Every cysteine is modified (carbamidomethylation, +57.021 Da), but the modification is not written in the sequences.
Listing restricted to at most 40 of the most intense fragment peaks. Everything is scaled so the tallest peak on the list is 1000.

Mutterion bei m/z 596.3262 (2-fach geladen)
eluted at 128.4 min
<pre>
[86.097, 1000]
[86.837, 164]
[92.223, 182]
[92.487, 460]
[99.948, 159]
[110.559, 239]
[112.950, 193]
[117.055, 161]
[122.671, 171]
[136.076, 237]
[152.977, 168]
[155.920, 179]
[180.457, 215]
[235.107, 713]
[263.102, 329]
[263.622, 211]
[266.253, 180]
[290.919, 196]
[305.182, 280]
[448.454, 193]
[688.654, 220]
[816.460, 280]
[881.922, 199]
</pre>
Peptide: DFLPMVALASK, strong
Theoretical neutral mass: 1190.6369 Da; Matched intensity: 41%; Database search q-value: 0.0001; From protein: Dihydropyrimidine dehydrogenase [NADP(+)] (DPYD, A0A671UTQ1); Protein positions: 305-315; Organism: Sparus aurata
Assigned peaks:
m/z 86.10: imm. L/I
m/z 235.11: a2+
m/z 263.10: b2+
m/z 305.18: y3+
m/z 816.46: y8+

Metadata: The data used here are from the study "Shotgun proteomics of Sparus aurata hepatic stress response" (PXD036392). The sample was taken from Sparus aurata. Experimental condition: material: liver; trial: net handling; time: 45 days. Digest: trypsin. Data acquired on Q Exactive.